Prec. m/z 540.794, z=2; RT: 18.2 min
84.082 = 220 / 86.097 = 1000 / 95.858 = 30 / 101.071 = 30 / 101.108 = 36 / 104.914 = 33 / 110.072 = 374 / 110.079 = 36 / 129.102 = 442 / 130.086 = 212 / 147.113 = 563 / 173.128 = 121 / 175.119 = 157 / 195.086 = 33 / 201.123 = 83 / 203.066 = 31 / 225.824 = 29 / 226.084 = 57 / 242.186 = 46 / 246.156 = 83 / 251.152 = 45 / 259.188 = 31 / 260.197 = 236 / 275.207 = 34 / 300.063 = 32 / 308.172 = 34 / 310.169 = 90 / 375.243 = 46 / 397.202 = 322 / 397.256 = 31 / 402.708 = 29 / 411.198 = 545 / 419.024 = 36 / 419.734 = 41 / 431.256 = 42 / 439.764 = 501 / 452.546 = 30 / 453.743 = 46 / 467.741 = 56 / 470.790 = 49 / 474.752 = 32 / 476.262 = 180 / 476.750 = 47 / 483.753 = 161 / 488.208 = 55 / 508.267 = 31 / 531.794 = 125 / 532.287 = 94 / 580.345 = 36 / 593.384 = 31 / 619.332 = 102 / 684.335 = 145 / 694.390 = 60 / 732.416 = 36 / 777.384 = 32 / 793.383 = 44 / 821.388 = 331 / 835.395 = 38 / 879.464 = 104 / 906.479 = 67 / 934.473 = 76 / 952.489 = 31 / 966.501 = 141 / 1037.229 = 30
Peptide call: SDERPVHIK (confidence 99%)
Modified residues: none | Molecular formula: C46H77N15O15 | Theoretical neutral mass: 1079.5724 Da | Cleavages seen: 6 of 8 | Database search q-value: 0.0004 | Protein match: E3 ubiquitin-protein ligase TRIM33 (TRIM33, Q9UPN9) | Position in protein: 1119-1127 | Organism: Homo sapiens | Order not shown by the fragments: S1-D2, P5-V6
Fragment ions: 86.097 -> immonium L/I | 147.113 -> y1 | 411.198 -> b7++ | 439.764 -> y7++ | 129.102 -> y1-H2O | 110.072 -> immonium H | 821.388 -> b7 | 260.197 -> y2 | 84.082 -> immonium K-NH3 | 130.086 -> y1-NH3 | 684.335 -> b6 | 934.473 -> b8 | 906.479 -> a8 | 467.741 -> b8++ | 488.208 -> b4 | 242.186 -> y2-H2O | 375.243 -> y6++ | 251.152 -> int HI | 101.108 -> immonium K | 397.256 -> y3 | 203.066 -> b2

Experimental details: Sample species: Homo sapiens. Recorded for this sample: strain: HEK293; material: cell lysate; extract: GFP-Trap affinity pull-down. Enzyme used for proteolysis: trypsin. MS2 spectra: HCD, acquired on Q Exactive HF-X.